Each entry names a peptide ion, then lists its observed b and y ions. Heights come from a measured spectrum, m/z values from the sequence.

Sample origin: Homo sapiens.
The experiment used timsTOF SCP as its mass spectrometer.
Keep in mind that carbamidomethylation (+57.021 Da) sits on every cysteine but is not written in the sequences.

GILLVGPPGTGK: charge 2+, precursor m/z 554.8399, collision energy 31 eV
284.197 (89%) b3
397.281 (53%) b4
459.256 (70%) y5
556.309 (79%) y6
613.330 (47%) y7
712.399 (76%) y8
825.483 (100%) y9

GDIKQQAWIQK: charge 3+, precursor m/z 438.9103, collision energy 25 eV
275.171 (30%) y2
286.140 (36%) b3
371.198 (48%) b7(2+)
388.255 (79%) y3
515.296 (5%) y8(2+)
542.293 (59%) b5
571.838 (69%) y9(2+)
574.335 (31%) y4
645.372 (42%) y5
670.352 (100%) b6
741.389 (31%) b7
773.430 (38%) y6
901.489 (31%) y7
927.468 (28%) b8
1029.584 (11%) y8

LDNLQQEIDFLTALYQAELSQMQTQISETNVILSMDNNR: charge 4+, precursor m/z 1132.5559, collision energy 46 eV
343.161 (65%) b3
425.198 (100%) y7(2+)
456.245 (41%) b4
518.232 (50%) y4
584.304 (44%) b5
649.272 (67%) y5
736.304 (28%) y6
849.388 (50%) y7
954.489 (55%) b8
962.472 (15%) y8
1069.516 (50%) b9
1329.668 (28%) b11
1405.674 (6%) y12

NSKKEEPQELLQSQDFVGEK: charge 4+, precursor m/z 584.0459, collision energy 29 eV
471.238 (100%) b8(2+)
535.759 (50%) b9(2+)
579.314 (55%) y5
694.341 (62%) y6
712.873 (73%) b12(2+)
822.399 (65%) y7
909.431 (43%) y8

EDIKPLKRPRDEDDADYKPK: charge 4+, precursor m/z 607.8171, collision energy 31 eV
244.166 (21%) y2
292.158 (100%) b5(2+)
358.161 (30%) b3
372.261 (37%) y3
535.324 (71%) y4
721.388 (39%) y6
796.923 (65%) b13(2+)
836.415 (58%) y7
947.469 (73%) b16(2+)
980.589 (41%) b8
1029.000 (66%) b17(2+)
1036.050 (31%) y17(2+)

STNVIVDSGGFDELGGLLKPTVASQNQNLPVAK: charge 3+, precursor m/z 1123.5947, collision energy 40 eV
303.130 (68%) b3
402.198 (85%) b4
414.271 (69%) y4
515.282 (68%) b5
527.355 (37%) y5
614.351 (69%) b6
641.398 (66%) y6
729.378 (55%) b7
733.902 (79%) y14(2+)
769.457 (50%) y7
797.949 (100%) y15(2+)
816.410 (52%) b8
873.431 (67%) b9
883.500 (45%) y8
951.994 (58%) b19(2+)
968.055 (58%) y19(2+)
1000.520 (50%) b20(2+)
1077.521 (42%) b11
1277.187 (64%) y25(2+)
1321.591 (14%) b13
1378.217 (29%) y27(2+)
1427.751 (14%) y28(2+)

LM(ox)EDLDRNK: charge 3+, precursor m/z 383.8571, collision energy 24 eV
261.127 (78%) b2
417.257 (57%) y3
445.222 (40%) y7(2+)
518.740 (73%) y8(2+)
532.284 (63%) y4
645.368 (33%) y5
760.395 (60%) y6
889.437 (100%) y7

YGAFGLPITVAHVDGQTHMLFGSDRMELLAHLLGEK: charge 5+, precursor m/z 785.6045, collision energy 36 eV
221.092 (61%) b2
292.129 (67%) b3
333.177 (66%) y3
439.198 (87%) b4
446.261 (72%) y4
496.219 (40%) b5
559.345 (78%) y5
609.303 (78%) b6
696.404 (36%) y6
705.400 (54%) y12(2+)
706.356 (45%) b7
767.441 (20%) y7
806.430 (8%) y14(2+)
908.475 (84%) y16(2+)
965.017 (49%) y17(2+)
1019.556 (46%) b10
1030.537 (100%) y18(2+)
1090.593 (97%) b11
1099.066 (66%) y19(2+)

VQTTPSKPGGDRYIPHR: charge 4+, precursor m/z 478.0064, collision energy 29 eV
228.134 (26%) b2
312.178 (40%) y2
409.231 (37%) y3
421.243 (43%) y6(2+)
448.745 (53%) b9(2+)
507.267 (49%) y8(2+)
522.315 (40%) y4
535.778 (44%) y9(2+)
584.305 (100%) y10(2+)
614.314 (29%) b6
648.352 (78%) y11(2+)
685.378 (31%) y5
691.868 (55%) y12(2+)
740.394 (64%) y13(2+)
790.918 (32%) y14(2+)
841.442 (48%) y15(2+)